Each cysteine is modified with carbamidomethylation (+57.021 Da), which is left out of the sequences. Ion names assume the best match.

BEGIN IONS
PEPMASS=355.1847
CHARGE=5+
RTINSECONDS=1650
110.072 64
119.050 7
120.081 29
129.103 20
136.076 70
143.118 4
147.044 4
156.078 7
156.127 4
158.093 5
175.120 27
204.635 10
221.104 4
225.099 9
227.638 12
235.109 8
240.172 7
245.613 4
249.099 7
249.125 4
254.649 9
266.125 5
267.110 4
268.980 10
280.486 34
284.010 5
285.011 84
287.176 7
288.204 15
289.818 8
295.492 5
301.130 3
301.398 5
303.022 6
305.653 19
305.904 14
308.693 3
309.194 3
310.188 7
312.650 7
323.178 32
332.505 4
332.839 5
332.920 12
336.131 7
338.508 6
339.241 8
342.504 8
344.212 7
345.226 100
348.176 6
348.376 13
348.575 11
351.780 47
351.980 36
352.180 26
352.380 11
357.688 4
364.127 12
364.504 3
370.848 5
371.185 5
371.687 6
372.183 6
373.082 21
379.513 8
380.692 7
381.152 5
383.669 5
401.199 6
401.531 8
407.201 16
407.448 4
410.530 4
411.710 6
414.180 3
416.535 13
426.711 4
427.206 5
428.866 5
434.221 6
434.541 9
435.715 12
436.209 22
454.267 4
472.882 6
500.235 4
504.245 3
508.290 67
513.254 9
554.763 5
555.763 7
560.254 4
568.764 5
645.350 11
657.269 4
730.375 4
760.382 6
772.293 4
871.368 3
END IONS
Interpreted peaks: H immonium 110.07 | F immonium 120.08 | b2++ 129.10 | Y immonium 136.08 | y1-NH3 158.09 | y1 175.12 | b4-NH3++ 227.64 | b2-NH3 240.17 | internal EH-H2O 249.10 | y4++ 254.65 | internal HQ 266.13 | internal EH 267.11 | y2 288.20 | b7+++ 295.49 | internal HY 301.13 | y5++ 323.18 | b3-NH3 339.24 | y8+++ 342.50 | y3 345.23 | precursor-NH3^5 351.78 | precursor-NH3^5 13C 351.98 | precursor-NH3^5 13C2 352.18 | precursor-NH3^5 13C3 352.38 | y6-NH3++ 372.18 | y6++ 380.69 | internal HQN(deam) 381.15 | internal FEH 414.18 | b7-NH3++ 434.22 | y10+++ 434.54 | y7-NH3++ 436.21 | b4-NH3 454.27 | y11+++ 472.88 | y4 508.29 | y8++ 513.25 | b9-NH3++ 555.76 | y9-H2O++ 568.76 | y5 645.35 | b6-NH3 730.38 | y6 760.38
Proposed peptide: KKVDFEHQN(deam)HYGIR
Certainty: very high, 98%
Theoretical neutral mass: 1770.8802 Da
Cleavages seen: 11 of 13
Protein's organism: Homo sapiens
Neutral mass: 1770.887 Da
Order taken from the database: F5-E6

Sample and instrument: Material from Homo sapiens was analysed. The enzyme used for digestion was trypsin. Fragmentation: HCD.